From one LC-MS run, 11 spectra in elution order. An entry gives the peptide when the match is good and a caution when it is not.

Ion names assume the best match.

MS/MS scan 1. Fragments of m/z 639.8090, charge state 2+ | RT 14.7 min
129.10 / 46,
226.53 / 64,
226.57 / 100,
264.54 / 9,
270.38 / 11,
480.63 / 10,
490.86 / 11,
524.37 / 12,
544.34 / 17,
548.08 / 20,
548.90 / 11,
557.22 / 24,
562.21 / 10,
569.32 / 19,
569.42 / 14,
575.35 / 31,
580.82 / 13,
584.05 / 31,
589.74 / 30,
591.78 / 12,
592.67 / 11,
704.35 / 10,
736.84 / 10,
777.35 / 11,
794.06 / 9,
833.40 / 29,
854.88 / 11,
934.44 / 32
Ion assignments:
- y7, 704.35
- y8, 833.40
- y9, 934.44
Best hit: SEKTEAANAMAR
Reliability: 0.90
Precursor mass error: +0.0 ppm
Explained intensity: 12%
Bonds covered: 3 of 11
Organism: Fervidobacterium changbaicum

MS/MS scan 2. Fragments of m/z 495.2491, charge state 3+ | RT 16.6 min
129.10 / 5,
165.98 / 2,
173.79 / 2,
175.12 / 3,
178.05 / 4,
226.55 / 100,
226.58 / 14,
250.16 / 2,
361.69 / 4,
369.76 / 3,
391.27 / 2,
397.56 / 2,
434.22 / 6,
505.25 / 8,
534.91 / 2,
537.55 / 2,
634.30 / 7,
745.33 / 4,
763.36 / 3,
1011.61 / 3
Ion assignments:
- y1, 175.12
- y3, 434.22
- y4, 505.25
- y5, 634.30
- b6++, 361.69
- y6-NH3, 745.33
Best hit: KVHEIDQEAC(cam)VR
Reliability: 0.90
Precursor mass error: +0.4 ppm
Explained intensity: 17%
Bonds covered: 5 of 11

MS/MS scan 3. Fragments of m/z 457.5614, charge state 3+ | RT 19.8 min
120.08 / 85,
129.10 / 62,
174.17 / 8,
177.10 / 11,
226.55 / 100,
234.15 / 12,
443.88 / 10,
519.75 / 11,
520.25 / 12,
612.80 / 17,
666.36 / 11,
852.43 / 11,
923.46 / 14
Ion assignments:
- y2, 234.15
- y5, 666.36
- y7, 852.43
- y8, 923.46
- y9++, 519.75
- y1-H2O, 129.10
- a2, 177.10
- int. FRES, 520.25
- immonium F, 120.08
Best hit: FGKDADAFRESK
Reliability: 0.90
Precursor mass error: -0.2 ppm
Explained intensity: 63%
Bonds covered: 5 of 11

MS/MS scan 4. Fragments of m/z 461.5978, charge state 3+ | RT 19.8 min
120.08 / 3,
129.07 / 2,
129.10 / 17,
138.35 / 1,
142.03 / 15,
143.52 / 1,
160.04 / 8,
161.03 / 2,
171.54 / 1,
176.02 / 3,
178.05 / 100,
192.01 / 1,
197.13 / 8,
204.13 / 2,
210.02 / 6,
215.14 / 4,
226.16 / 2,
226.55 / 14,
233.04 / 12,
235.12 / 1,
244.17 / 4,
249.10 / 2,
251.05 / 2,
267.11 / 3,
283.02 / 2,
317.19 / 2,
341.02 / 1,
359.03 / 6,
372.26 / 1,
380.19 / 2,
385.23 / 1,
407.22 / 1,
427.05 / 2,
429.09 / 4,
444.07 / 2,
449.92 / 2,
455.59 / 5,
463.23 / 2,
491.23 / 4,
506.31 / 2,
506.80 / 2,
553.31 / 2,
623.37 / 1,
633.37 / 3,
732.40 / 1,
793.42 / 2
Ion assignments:
- y2, 244.17
- y3, 372.26
- y5, 633.37
- y5++, 317.19
- y8++, 506.31
- y1-H2O, 129.10
- y2-H2O, 226.16
- b4-H2O, 491.23
- b6-H2O, 732.40
- a2, 215.14
- precursor-H2O+++, 455.59
- immonium F, 120.08
Best hit: EIEHIKFNKPK
Reliability: 0.90
Precursor mass error: -0.2 ppm
Explained intensity: 18%
Bonds covered: 4 of 10

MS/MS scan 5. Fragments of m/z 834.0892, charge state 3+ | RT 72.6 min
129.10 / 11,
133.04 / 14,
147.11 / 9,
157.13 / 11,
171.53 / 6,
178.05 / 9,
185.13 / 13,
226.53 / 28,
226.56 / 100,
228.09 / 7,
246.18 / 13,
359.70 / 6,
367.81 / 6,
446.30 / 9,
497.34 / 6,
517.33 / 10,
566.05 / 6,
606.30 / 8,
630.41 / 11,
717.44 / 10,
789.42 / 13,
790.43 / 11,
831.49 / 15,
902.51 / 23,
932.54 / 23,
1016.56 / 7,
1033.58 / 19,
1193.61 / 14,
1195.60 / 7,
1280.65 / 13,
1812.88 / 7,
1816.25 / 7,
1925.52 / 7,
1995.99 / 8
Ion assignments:
- y1, 147.11
- y2, 246.18
- y4, 446.30
- y5, 517.33
- y6, 630.41
- y7, 717.44
- y8, 831.49
- y9, 932.54
- y10, 1033.58
- y11, 1193.61
- y12, 1280.65
- b2, 185.13
- b7, 789.42
- b8, 902.51
- y1-H2O, 129.10
- y10-NH3, 1016.56
- a2, 157.13
- immonium C(cam), 133.04
Best hit: LAPEHQIISC(cam)ASC(cam)TTNSIASIVK
Reliability: 0.99
Precursor mass error: -0.1 ppm
Explained intensity: 51%
Bonds covered: 14 of 22

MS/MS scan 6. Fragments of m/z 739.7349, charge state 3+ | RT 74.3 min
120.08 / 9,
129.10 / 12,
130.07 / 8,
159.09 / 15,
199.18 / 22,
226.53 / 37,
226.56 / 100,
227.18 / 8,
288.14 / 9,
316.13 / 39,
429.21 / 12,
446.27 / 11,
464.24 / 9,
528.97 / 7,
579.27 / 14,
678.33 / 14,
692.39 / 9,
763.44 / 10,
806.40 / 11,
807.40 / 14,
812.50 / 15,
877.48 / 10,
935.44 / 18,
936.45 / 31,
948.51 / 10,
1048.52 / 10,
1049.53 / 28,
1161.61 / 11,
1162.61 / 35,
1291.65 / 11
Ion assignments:
- y4, 446.27
- y6, 692.39
- y7, 763.44
- y8, 877.48
- y9, 948.51
- b2, 227.18
- b7, 812.50
- y1-H2O, 129.10
- y2-NH3++, 130.07
- a2, 199.18
- immonium F, 120.08
Best hit: LLNKPVFVENDANAFVLGEK
Reliability: 0.90
Precursor mass error: -0.6 ppm
Explained intensity: 23%
Bonds covered: 7 of 19

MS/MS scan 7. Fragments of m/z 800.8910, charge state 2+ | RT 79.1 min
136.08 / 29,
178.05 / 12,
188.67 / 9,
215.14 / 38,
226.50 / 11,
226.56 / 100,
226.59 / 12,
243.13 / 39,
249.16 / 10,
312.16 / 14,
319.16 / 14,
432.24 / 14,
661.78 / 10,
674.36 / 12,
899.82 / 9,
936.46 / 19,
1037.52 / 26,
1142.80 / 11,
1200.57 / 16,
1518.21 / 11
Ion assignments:
- y3, 319.16
- y4, 432.24
- y8, 936.46
- y9, 1037.52
- y10, 1200.57
- b2, 243.13
- b3-H2O, 312.16
- a2, 215.14
- immonium Y, 136.08
Best hit: LESAYTFDIEIDGK
Reliability: 0.90
Precursor mass error: +0.4 ppm
Explained intensity: 50%
Bonds covered: 6 of 13

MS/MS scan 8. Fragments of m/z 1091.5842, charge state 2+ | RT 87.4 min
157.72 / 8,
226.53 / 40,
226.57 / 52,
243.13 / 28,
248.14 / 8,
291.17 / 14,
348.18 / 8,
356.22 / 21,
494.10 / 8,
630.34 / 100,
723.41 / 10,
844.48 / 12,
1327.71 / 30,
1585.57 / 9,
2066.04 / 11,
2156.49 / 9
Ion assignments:
- y3, 291.17
- y6, 630.34
- y8, 844.48
- y13, 1327.71
- b2, 243.13
- b3, 356.22
- b7-H2O, 723.41
Best hit: LEILNSANPDTGITIPEISGK
Reliability: 0.90
Precursor mass error: +0.4 ppm
Explained intensity: 58%
Bonds covered: 6 of 20
Organism: Fervidobacterium changbaicum

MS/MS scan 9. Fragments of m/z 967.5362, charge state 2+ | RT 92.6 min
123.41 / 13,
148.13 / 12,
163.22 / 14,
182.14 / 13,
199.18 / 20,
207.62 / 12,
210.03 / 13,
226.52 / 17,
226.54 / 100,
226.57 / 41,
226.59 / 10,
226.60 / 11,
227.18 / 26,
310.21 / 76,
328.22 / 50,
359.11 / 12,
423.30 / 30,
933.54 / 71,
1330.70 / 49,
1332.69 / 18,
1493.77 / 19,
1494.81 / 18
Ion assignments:
- y9, 933.54
- y13, 1330.70
- y14, 1493.77
- b2, 227.18
- b3, 328.22
- b12, 1332.69
- b3-H2O, 310.21
- b4-H2O, 423.30
- a2, 199.18
Best hit: IITIYPNADPSFITLAGK
Reliability: 0.90
Precursor mass error: +0.9 ppm
Explained intensity: 55%
Bonds covered: 6 of 17
Organism: Fervidobacterium changbaicum

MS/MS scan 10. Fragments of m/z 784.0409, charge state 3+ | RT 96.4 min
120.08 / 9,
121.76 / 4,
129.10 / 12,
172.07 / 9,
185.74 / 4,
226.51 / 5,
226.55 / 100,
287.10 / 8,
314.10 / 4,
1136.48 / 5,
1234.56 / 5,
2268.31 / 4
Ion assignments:
- y10, 1234.56
- b2, 172.07
- b3, 287.10
- y1-H2O, 129.10
- immonium F, 120.08
Best hit: NGDILVDNKFVFETYADMMK
Reliability: 0.60

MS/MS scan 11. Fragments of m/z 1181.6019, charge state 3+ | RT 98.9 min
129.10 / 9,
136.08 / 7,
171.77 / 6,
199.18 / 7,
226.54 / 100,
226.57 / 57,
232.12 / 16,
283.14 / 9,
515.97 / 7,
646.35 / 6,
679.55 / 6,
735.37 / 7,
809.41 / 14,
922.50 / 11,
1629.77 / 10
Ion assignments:
- y6, 646.35
- y7, 809.41
- y8, 922.50
- y14, 1629.77
- b7, 735.37
- y1-H2O, 129.10
- int. PNA, 283.14
- immonium Y, 136.08
Best hit: VSSFSNLVVEETPNAIIIYQDSDVLYLNNSAK
Reliability: 0.60

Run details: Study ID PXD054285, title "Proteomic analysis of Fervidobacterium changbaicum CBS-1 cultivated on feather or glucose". The sample analysed here came from Fervidobacterium changbaicum. Bead-beating protein extraction, short SDS-PAGE migration, single band excision, cysteine alkylation, trypsin digestion; Exploris 480 data-dependent acquisition, label-free spectral counting. Sample conditions: strain: CBS-1; genome: CP026721. Protease: trypsin. Acquisition was done on Orbitrap Exploris 480.